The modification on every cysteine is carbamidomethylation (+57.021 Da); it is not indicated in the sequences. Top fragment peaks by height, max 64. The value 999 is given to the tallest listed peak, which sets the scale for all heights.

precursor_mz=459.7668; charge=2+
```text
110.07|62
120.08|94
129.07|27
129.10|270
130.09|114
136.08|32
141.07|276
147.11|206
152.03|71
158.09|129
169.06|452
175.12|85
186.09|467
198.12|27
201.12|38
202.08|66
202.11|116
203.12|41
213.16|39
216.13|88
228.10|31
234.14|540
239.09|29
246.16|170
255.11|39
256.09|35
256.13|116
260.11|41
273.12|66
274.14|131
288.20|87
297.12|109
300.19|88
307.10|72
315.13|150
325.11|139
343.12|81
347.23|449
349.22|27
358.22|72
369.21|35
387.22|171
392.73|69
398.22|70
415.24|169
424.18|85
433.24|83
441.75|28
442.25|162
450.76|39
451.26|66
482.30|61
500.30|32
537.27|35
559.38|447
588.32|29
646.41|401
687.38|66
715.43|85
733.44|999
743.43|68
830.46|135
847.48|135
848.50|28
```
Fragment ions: y1-H2O 129.10; y1-NH3 130.09; y1 147.11; a2 158.09; b2-NH3 169.06; b2 186.09; internal LS 201.12; internal NS 202.08; internal VL 213.16; y2-H2O 216.13; y2 234.14; b3-H2O 255.11; b3-NH3 256.09; internal SSV-H2O 256.13; b3 273.12; internal SSV 274.14; internal SVL 300.19; b4-NH3 343.12; y3 347.23; y7-H2O²⁺ 358.22; internal SSVL 387.22; y8-H2O²⁺ 415.24; p-H2O²⁺ 450.76; p-NH3²⁺ 451.26; y5 559.38; y6 646.41; y7-H2O 715.43; y7 733.44; y8-NH3 830.46; y8 847.48
Top hit: ANSSVLLSK [high]
Mass error: +0.9 ppm
Cleavages seen: 7 of 8
Protein: Paired amphipathic helix protein Sin3a (SIN3A, Q96ST3)
Protein's organism: Homo sapiens
Measured neutral mass: 917.519 Da
Residues the ladder does not order: V5-L6

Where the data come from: The biological source of the sample is Homo sapiens. Tandem mass spectra were obtained by HCD.